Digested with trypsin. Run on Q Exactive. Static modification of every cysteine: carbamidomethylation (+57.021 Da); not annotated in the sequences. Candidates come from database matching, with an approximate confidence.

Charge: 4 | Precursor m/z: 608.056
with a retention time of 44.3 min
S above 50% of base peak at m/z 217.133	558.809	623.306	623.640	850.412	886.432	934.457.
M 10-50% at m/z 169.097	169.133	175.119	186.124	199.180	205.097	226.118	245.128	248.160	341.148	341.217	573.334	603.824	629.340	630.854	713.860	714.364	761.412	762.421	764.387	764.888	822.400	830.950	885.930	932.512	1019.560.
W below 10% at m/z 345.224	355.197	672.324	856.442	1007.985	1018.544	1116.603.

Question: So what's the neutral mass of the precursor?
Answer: 2428.195 Da, obtained as 4 × (m/z − 1.00728).

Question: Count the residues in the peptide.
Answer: It has 23 residues.

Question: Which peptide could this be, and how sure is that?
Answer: FGLPFPAGDTGYGHRPADVEAVR [confident]

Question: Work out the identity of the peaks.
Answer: 175.119 is y1+ +R | 345.224 is y3+ +AV | 573.334 is y5+ +VE | 856.442 is y8+ +PAD | 603.824 is y11++ +GHR | 713.860 is y13++ +GY | 764.387 is y14++ +T | 850.412 is y16++ +GD | 885.930 is y17++ +A | 934.457 is y18++ +P | 623.306 is y18+++ | 1007.985 is y19++ +F | 672.324 is y19+++ | 205.097 is b2+ +FG | 226.118 is int. PAG | 341.148 is int. PAGD | 623.640 is y18+++ isotope | 714.364 is y13++ isotope | 764.888 is y14++ isotope | 886.432 is y17++ isotope